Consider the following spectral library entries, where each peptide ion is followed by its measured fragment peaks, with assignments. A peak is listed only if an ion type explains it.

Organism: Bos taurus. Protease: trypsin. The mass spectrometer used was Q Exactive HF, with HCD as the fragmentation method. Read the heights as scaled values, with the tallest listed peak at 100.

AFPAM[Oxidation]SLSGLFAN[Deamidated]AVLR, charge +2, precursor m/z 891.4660
141.102 Th, 14 int. PA-CO
169.097 Th, 24 int. PA
175.119 Th, 25 y1
191.118 Th, 23 a2
201.122 Th, 5 int. SL
219.112 Th, 11 b2
235.074 Th, 6 int. M[Oxidation]S
288.203 Th, 19 y2
316.132 Th, 58 int. PAM[Oxidation]
316.167 Th, 6 b3
387.271 Th, 16 y3
403.164 Th, 24 int. PAM[Oxidation]S
458.309 Th, 87 y4
470.242 Th, 8 b5-CH4SO
506.242 Th, 4 a5
516.249 Th, 22 int. PAM[Oxidation]SL
534.238 Th, 6 b5
573.337 Th, 47 y5
603.277 Th, 13 int. PAM[Oxidation]SLS
644.374 Th, 39 y6
734.360 Th, 5 b7
750.417 Th, 17 y15-CH4SO 2+
773.905 Th, 5 y15-NH3 2+
782.413 Th, 50 y15 2+
791.439 Th, 54 y7
904.529 Th, 16 y8
961.546 Th, 56 y9
991.490 Th, 8 b10
1048.577 Th, 100 y10
1161.657 Th, 20 y11
1248.693 Th, 40 y12
1395.725 Th, 14 y13
1402.762 Th, 7 y14-CH4SO
1466.760 Th, 7 y14
1499.815 Th, 4 y15-CH4SO
1563.806 Th, 9 y15
Probability correct: 0.99

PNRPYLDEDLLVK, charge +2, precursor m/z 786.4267
147.113 Th, 81 y1
185.166 Th, 4 int. LV-CO
199.180 Th, 3 int. LL-CO
212.103 Th, 7 b2
213.159 Th, 3 int. LV
227.175 Th, 8 int. LL
228.171 Th, 14 y2-H2O
229.154 Th, 3 y2-NH3
245.077 Th, 3 int. DE
246.181 Th, 100 y2
340.209 Th, 3 a3
342.202 Th, 3 int. DLL
351.178 Th, 7 b3-NH3
358.162 Th, 5 int. LDE
359.265 Th, 28 y3
360.106 Th, 5 int. DED
368.204 Th, 43 b3
472.350 Th, 44 y4
473.191 Th, 4 int. LDED
489.237 Th, 3 int. PYLD
493.239 Th, 4 b8 2+
550.754 Th, 71 b9 2+
587.376 Th, 7 y5
598.297 Th, 4 b10-H2O 2+
598.787 Th, 4 b10-NH3 2+
607.296 Th, 55 b10 2+
628.324 Th, 6 b5
663.839 Th, 21 b11 2+
716.420 Th, 18 y6
733.303 Th, 3 int. PYLDED
741.404 Th, 11 b6
777.419 Th, 5 p-H2O 2+
777.918 Th, 11 p-NH3 2+
856.431 Th, 37 b7
985.466 Th, 10 b8
1082.499 Th, 3 b9-H2O
1083.478 Th, 4 b9-NH3
1100.500 Th, 87 b9
1204.646 Th, 16 y10
1213.586 Th, 63 b10
1298.671 Th, 20 a11
1326.667 Th, 78 b11
1397.739 Th, 12 a12
1425.737 Th, 35 b12
Probability correct: 0.99